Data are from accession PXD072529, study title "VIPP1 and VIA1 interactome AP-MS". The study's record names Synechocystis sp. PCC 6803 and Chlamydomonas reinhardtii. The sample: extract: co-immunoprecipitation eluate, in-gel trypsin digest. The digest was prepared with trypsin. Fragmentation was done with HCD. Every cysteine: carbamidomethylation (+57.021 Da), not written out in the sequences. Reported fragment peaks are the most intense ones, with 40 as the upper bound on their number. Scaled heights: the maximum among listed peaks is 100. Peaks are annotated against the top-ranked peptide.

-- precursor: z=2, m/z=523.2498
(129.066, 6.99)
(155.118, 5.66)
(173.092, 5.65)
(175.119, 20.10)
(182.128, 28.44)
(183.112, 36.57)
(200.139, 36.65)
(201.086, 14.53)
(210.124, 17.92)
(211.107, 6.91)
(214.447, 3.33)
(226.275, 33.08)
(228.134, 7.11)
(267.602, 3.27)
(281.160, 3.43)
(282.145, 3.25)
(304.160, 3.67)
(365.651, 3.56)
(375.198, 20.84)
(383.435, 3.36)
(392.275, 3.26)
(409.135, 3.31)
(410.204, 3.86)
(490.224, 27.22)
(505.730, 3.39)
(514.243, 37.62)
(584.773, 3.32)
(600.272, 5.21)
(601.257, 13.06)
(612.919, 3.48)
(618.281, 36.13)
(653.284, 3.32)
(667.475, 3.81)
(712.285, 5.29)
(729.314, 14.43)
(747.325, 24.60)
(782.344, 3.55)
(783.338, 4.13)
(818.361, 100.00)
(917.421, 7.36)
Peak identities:
* 175.12 = y1 +R
* 304.16 = y2 +E
* 375.20 = y3 +A
* 490.22 = y4 +D
* 618.28 = y5 +Q
* 747.33 = y6 +E
* 818.36 = y7 +A
* 917.42 = y8 +V
* 228.13 = b2 +QV
* 600.27 = y5-H2O
* 601.26 = y5-NH3
* 729.31 = y6-H2O
* 365.65 = y6-NH3^2+
* 210.12 = b2-H2O
* 211.11 = b2-NH3
* 281.16 = b3-H2O
* 282.15 = b3-NH3
* 410.20 = b4-H2O
* 653.28 = b6-H2O
* 200.14 = a2
* 514.24 = p-H2O^2+
* 173.09 = int. AE-CO
* 201.09 = int. AE
Hits:
1. QVAEQDAER (very high, 99%)
Monoisotopic mass: 1044.4836 Da
Error: +1.4 ppm
Bond coverage: 8 of 8
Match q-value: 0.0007
Observed mass: 1044.485 Da